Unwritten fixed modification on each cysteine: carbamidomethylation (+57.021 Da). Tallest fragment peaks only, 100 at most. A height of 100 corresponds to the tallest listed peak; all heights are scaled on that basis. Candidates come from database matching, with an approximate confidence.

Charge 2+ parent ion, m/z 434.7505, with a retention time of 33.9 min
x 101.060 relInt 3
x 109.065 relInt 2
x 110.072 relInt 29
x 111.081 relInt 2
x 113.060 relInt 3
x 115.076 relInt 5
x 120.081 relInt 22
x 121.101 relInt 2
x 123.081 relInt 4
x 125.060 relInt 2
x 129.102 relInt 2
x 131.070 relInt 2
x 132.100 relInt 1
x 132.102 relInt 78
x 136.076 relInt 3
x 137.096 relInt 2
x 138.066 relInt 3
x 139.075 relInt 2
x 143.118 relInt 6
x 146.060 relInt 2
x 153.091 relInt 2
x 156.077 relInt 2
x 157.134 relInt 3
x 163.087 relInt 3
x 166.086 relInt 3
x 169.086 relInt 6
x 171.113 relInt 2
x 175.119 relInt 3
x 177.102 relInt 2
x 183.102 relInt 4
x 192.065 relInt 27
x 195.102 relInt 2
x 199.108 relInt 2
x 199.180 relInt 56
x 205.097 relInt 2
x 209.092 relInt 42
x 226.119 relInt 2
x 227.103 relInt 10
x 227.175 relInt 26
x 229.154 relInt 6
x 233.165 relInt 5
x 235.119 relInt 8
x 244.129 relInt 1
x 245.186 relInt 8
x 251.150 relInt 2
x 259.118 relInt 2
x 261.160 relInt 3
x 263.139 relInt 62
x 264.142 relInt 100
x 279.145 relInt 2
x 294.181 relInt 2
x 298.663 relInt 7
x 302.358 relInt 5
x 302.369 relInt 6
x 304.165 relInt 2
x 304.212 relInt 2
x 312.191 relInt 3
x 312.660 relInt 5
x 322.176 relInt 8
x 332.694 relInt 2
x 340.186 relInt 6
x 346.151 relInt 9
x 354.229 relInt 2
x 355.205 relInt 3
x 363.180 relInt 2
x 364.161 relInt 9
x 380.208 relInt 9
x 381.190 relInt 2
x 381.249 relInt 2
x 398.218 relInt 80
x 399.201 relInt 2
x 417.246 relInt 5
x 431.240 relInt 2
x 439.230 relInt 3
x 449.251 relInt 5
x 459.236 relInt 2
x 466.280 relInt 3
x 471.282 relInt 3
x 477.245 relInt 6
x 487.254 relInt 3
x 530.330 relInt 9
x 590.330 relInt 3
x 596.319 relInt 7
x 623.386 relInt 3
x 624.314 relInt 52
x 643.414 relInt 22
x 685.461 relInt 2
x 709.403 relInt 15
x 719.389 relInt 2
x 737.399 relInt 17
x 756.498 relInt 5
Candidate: FLHPEIL
Reliability: moderate
Also possible: nothing close
Precursor neutral mass: 867.486 Da
Peak assignments: imm(H) = 110.072 | imm(F) = 120.081 | y1 = 132.102 | y2-H2O = 227.175 | a2 = 233.165 | y2 = 245.186 | b2 = 261.160 | b5++ = 312.660 | int. PEI-H2O = 322.176 | int. PEI = 340.186 | int. HPE-H2O = 346.151 | int. HPE = 364.161 | b3-H2O = 380.208 | b3 = 398.218 | y4 = 471.282 | int. LHPE = 477.245 | y5-H2O = 590.330 | a5 = 596.319 | b5 = 624.314 | a6 = 709.403 | b6-H2O = 719.389 | b6 = 737.399

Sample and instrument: The sample analysed here came from Legionella pneumophila. The peptides result from digestion with trypsin. Fragmentation by HCD; spectra measured on Q Exactive.